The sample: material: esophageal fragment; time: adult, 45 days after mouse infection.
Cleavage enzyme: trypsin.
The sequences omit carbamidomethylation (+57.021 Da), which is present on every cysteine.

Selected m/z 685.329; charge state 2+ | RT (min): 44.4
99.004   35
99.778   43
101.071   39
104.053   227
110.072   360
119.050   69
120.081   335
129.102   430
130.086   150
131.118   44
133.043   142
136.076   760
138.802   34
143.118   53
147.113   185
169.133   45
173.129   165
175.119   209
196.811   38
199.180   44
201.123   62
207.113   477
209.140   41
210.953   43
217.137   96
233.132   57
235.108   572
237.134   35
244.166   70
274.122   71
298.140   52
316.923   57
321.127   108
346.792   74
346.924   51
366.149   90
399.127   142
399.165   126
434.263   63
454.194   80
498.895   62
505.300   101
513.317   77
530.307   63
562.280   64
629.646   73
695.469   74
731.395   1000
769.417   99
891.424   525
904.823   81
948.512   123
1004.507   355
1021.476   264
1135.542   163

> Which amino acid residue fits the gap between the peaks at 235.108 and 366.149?
Measured gap 131.041 versus residue mass 131.040: a match to methionine (M).

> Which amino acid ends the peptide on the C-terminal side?
Residue: lysine (K).

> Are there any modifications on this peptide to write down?
No reportable modification.

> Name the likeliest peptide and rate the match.
YAMLCPEASSIK (almost certain, 99%)

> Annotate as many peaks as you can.
731.40 [y7], 136.08 [imm(Y)], 235.11 [b2], 891.42 [y8], 207.11 [a2], 129.10 [y1-H2O], 1004.51 [y9], 104.05 [imm(M)], 147.11 [y1], 173.13 [SI-CO internal], 1135.54 [y10], 130.09 [y1-NH3], 133.04 [imm(C(cam))], 505.30 [y5], 366.15 [b3], 274.12 [LC internal], 434.26 [y4], 201.12 [SI internal], 298.14 [PEA internal]